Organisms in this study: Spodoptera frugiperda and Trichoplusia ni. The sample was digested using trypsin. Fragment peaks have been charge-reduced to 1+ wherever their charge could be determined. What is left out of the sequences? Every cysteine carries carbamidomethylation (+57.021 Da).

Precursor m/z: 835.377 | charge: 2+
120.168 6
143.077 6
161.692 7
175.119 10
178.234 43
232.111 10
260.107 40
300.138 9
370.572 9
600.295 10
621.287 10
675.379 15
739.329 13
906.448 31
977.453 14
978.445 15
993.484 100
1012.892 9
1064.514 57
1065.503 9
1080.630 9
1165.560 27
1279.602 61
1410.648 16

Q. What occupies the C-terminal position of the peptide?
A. Arginine, i.e. R.

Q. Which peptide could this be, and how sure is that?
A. VCMNTASACGGSSVLR [99%]

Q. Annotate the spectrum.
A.
175.119  y1
675.379  y7
906.448  y9
993.484  y10
1064.514  y11
1165.560  y12
1279.602  y13
1410.648  y14
260.107  b2
232.111  a2

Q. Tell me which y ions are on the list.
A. y1, y7, y9, y10, y11, y12, y13 and y14.

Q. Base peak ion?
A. m/z: 993.484 | Ion: y10 | Description: the last 10 residues (SACGGSSVLR), charge 1+